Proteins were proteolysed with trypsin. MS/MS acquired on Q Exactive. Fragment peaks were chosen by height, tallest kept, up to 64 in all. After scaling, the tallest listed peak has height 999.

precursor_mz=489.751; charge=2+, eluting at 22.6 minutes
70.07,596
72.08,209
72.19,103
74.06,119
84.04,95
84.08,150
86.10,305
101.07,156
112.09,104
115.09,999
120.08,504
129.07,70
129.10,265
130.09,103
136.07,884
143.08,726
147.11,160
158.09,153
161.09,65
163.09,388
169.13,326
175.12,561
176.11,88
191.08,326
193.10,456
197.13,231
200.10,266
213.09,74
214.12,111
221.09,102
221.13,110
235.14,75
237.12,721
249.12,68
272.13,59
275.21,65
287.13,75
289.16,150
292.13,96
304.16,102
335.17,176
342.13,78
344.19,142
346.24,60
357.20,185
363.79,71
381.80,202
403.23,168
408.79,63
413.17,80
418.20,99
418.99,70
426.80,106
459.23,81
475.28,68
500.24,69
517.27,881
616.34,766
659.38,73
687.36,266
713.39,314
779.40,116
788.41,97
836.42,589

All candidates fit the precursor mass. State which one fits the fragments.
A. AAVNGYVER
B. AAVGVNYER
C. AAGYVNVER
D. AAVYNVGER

Select C (AAGYVNVER). Matching the b and y ions to the spectrum gives 5 for A, 4 for B, 9 for C and 4 for D.

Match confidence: 0.99
Peak identities: 115.09 (a2), 136.07 (imm Y), 517.27 (y4), 616.34 (y5), 143.08 (b2), 836.42 (y7), 175.12 (y1), 193.10 (int(GY-CO)), 200.10 (b3), 72.08 (imm V), 403.23 (y3), 101.07 (int(AG-CO)), 158.09 (y1-NH3), 779.40 (y6), 214.12 (int(VN)), 112.09 (imm R-NH3), 304.16 (y2), 221.09 (int(GY)), 292.13 (int(AGY)), 84.04 (imm E-H2O), 287.13 (y2-NH3), 129.07 (int(AG)), 500.24 (y4-NH3)